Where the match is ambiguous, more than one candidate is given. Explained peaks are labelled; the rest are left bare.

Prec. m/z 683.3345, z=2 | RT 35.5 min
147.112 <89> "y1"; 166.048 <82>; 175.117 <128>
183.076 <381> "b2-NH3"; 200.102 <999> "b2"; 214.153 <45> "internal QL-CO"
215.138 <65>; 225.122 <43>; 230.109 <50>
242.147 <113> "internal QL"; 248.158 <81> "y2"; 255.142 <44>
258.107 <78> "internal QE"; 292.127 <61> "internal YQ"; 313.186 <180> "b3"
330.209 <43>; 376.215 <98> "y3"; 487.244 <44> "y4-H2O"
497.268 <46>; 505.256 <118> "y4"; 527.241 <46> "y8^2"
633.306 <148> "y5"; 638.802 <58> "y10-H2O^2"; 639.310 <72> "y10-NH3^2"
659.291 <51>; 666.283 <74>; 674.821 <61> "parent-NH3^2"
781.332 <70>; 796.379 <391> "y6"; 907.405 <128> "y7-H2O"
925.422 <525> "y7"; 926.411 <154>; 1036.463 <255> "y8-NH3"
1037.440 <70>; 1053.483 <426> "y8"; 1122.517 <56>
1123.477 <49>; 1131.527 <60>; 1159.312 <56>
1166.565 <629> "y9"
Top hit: AQLQEYQEQTK, 0.99
Modified residues: none | Chemical formula: C58H92N16O22 | Calculated mass: 1364.6572 Da | Precursor error: -2.0 ppm | Share of listed intensity explained: 81% | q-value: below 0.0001 | Measured neutral mass: 1364.654 Da | Stretches of unproven order: A1-Q2

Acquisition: Sample from Cricetulus griseus. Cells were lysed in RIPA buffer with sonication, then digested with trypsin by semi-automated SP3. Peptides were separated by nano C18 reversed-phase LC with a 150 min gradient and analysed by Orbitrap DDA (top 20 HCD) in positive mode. The sample: strain: CHO-K1 (monoclonal antibody producing); material: cells; medium: SFM-II; treatment: temperature shift to 31 °C. Digestion protease: trypsin. Precursors were fragmented using HCD; instrument: Orbitrap Eclipse.